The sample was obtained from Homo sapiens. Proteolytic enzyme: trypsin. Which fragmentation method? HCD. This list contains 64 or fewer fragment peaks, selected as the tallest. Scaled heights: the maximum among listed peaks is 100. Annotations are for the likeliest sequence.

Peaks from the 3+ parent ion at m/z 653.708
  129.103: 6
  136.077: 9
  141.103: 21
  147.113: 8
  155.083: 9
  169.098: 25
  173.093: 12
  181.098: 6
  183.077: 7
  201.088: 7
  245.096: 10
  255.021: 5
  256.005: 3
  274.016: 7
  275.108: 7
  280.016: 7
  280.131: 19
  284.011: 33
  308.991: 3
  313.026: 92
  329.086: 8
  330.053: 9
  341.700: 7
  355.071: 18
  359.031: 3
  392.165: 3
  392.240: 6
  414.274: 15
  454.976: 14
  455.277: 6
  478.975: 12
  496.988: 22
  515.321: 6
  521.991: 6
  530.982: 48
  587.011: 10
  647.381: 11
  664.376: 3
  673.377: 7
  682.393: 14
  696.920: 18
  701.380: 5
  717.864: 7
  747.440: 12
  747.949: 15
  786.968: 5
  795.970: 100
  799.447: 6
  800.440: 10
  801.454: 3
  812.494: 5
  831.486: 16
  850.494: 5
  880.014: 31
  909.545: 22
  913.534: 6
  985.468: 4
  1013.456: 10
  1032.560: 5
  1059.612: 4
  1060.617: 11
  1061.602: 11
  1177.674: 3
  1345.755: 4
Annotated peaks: 147.113 [y1] | 414.274 [y4] | 515.321 [y5] | 812.494 [y8] | 909.545 [y9] | 455.277 [y9^2] | 647.381 [y12^2] | 696.920 [y13^2] | 747.440 [y14^2] | 795.970 [y15^2] | 831.486 [y16^2] | 880.014 [y17^2] | 587.011 [y17^3] | 201.088 [b2] | 129.103 [y1-H2O] | 786.968 [y15-H2O^2] | 183.077 [b2-H2O] | 280.131 [b3-H2O] | 1032.560 [b10-H2O] | 173.093 [a2] | 682.393 [int(PTVIRD)] | 747.949 [y14^2 M+1]
Peptide matches: {"Q[+0.9840]APAPTVIRDPPSITPAVK": 0.99}
Formula: C88H147N23O27
Species: Homo sapiens
Stretches of unproven order: Q1-A2, I8-D10, P12-I14, P16-V18